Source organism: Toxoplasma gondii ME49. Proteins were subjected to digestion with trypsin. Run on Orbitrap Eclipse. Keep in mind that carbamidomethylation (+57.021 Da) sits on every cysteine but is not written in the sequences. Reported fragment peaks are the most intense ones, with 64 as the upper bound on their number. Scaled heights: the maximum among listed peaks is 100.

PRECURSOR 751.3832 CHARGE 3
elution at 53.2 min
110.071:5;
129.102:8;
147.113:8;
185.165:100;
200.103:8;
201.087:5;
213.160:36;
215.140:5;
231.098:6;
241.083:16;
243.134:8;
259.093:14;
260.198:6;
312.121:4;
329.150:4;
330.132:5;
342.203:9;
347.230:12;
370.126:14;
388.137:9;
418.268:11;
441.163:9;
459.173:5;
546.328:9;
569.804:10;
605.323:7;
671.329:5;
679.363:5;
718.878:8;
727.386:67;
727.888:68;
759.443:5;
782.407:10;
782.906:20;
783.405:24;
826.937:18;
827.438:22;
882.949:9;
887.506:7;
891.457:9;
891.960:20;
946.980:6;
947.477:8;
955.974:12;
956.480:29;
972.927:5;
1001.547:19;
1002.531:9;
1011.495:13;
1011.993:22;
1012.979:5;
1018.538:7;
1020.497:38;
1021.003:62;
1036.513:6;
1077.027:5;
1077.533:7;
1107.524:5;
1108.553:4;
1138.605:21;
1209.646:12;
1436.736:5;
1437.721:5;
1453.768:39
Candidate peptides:
1. VIEEEAQPFAHNQNVQASLK: secure, 99%
Molecular formula: C98H154N28O33
Calculated monoisotopic mass: 2251.1233 Da
Protein: DUF6827 domain-containing protein (TGME49_306650, S8G6Z4)
Protein positions: 169-188
Protein's organism: Toxoplasma gondii
Measured neutral mass: 2251.128 Da
Explained peaks:
110.071:5 (imm. H);
129.102:8 (y(1)-H2O);
147.113:8 (y(1));
185.165:100 (a(2));
200.103:8 (int AQ);
201.087:5 (int EA);
213.160:36 (b(2));
215.140:5 (int IE-CO);
231.098:6 (int EE-CO);
241.083:16 (int EE-H2O);
243.134:8 (int IE);
259.093:14 (int EE);
260.198:6 (y(2));
312.121:4 (int EEA-H2O);
329.150:4 (?);
330.132:5 (int EEA);
342.203:9 (b(3));
347.230:12 (y(3));
370.126:14 (int EEE-H2O);
388.137:9 (int EEE);
418.268:11 (y(4));
441.163:9 (?);
459.173:5 (int EEEA);
546.328:9 (y(5));
569.804:10 (y(10)++);
605.323:7 (y(11)++);
671.329:5 (b(6));
679.363:5 (?);
718.878:8 (y(13)-NH3++);
727.386:67 (y(13)++);
727.888:68 (y(13)++ iso1);
759.443:5 (y(7));
782.407:10 (y(14)-H2O++);
782.906:20 (y(14)-NH3++);
783.405:24 (y(14)-NH3++ iso1);
826.937:18 (y(15)++);
827.438:22 (y(15)++ iso1);
882.949:9 (y(16)-NH3++);
887.506:7 (y(8));
891.457:9 (y(16)++);
891.960:20 (?);
946.980:6 (y(17)-H2O++);
947.477:8 (y(17)-NH3++);
955.974:12 (y(17)++);
956.480:29 (?);
972.927:5 (?);
1001.547:19 (y(9));
1002.531:9 (?);
1011.495:13 (y(18)-H2O++);
1011.993:22 (y(18)-NH3++);
1012.979:5 (?);
1018.538:7 (?);
1020.497:38 (y(18)++);
1021.003:62 (y(18)++ iso1);
1036.513:6 (?);
1077.027:5 (y(19)++);
1077.533:7 (y(19)++ iso1);
1107.524:5 (?);
1108.553:4 (?);
1138.605:21 (y(10));
1209.646:12 (y(11));
1436.736:5 (y(13)-NH3);
1437.721:5 (?);
1453.768:39 (y(13))